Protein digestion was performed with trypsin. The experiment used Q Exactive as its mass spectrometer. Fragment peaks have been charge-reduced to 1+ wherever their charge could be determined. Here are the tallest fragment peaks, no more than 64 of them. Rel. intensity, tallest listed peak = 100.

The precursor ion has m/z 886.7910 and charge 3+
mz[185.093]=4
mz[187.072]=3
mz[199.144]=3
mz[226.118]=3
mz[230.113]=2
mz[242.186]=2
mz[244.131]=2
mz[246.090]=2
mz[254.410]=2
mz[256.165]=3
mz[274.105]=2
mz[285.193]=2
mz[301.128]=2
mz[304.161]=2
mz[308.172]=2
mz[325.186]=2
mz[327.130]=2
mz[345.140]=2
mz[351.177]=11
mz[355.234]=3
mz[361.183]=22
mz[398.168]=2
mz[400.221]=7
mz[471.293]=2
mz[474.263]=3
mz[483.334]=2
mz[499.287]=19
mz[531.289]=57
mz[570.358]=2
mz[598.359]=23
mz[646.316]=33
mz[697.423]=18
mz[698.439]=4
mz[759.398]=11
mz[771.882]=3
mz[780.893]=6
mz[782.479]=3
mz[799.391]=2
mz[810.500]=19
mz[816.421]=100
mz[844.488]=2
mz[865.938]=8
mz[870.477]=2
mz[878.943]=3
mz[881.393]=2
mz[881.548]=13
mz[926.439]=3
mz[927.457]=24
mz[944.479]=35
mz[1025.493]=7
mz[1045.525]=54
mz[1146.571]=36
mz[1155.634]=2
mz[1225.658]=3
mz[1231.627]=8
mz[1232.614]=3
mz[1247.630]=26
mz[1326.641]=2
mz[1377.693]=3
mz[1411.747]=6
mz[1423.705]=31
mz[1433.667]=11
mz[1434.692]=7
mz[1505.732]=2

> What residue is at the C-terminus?
Arginine (R)

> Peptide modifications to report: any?
None.

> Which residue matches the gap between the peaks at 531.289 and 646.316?
Observed 115.027, residue mass 115.027, matched to aspartate (D).

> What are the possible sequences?
1. VDKGVVVLAGTDAGETTTQGLDGLGER - 99%

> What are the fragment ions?
- 304.161: y(2)
- 361.183: y(3)
- 474.263: y(4)
- 531.289: y(5)
- 646.316: y(6)
- 759.398: y(7)
- 816.421: y(8)
- 944.479: y(9)
- 1045.525: y(10)
- 1146.571: y(11)
- 1247.630: y(12)
- 1433.667: y(14)
- 400.221: b(4)
- 499.287: b(5)
- 598.359: b(6)
- 697.423: b(7)
- 810.500: b(8)
- 881.548: b(9)
- 1225.658: b(13)
- 1411.747: b(15)
- 799.391: y(8)-NH3
- 927.457: y(9)-NH3
- 325.186: b(3)-H2O
- 471.293: a(5)
- 570.358: a(6)
- 187.072: DA internal
- 199.144: VV internal
- 230.113: TQ internal
- 244.131: DK internal
- 256.165: GVV internal
- 274.105: GTD internal
- 285.193: KGV internal
- 345.140: AGTD internal
- 355.234: GVVV internal

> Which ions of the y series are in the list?
y2, y3, y4, y5, y6, y7, y8, y9, y10, y11, y12 and y14.